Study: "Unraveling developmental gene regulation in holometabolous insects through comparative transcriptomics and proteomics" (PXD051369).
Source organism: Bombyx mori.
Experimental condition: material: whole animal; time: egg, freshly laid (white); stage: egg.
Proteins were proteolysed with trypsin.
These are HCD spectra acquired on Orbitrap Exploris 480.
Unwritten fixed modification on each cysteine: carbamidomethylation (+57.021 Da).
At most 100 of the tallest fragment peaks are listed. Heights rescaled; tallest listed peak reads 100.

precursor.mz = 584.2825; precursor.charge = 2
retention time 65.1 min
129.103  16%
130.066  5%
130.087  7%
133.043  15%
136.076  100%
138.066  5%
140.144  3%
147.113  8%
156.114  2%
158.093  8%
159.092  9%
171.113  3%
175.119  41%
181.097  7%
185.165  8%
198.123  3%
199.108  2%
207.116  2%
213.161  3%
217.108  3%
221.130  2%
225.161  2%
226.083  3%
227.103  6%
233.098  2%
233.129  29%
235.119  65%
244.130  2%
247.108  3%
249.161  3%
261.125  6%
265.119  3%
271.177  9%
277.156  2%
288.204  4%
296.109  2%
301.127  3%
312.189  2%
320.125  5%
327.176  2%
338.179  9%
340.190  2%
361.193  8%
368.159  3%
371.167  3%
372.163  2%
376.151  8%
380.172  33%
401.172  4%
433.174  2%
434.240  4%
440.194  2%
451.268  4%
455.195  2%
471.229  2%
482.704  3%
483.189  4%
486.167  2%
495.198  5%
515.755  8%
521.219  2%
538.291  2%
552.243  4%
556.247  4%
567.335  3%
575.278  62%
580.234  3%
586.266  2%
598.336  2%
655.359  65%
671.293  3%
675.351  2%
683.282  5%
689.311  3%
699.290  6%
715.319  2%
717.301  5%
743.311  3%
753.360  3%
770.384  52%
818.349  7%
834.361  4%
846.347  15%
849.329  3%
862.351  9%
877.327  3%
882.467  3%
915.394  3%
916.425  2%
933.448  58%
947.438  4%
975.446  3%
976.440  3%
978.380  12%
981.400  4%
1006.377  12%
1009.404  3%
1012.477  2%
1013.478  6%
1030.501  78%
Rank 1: HPYDGFYLR [firm, 99%]
Modifications: none | Monoisotopic mass: 1166.5509 Da | Precursor mass error: -0.4 ppm | Matched intensity: 71% | Backbone bonds with an ion: 8 of 8 | Observed mass: 1166.550 Da | Residues the ladder does not order: none
Fragment assignments: 175.119 y1+, 288.204 y2+, 451.268 y3+, 598.336 y4+, 655.359 y5+, 770.384 y6+, 933.448 y7+, 1030.501 y8+, 515.755 y8++, 235.119 b2+, 717.301 b6+, 158.093 y1-NH3+, 271.177 y2-NH3+, 434.240 y3-NH3+, 753.360 y6-NH3+, 916.425 y7-NH3+, 1013.478 y8-NH3+, 217.108 b2-H2O+, 380.172 b3-H2O+, 495.198 b4-H2O+, 699.290 b6-H2O+, 862.351 b7-H2O+, 975.446 b8-H2O+, 575.278 p-H2O++, 233.129 internal PY-CO, 249.161 internal YL-CO, 261.125 internal PY, 277.156 internal YL, 320.125 internal DGF, 368.159 internal GFY, 376.151 internal PYD, 433.174 internal PYDG, 483.189 internal YDGF, 136.076 immonium Y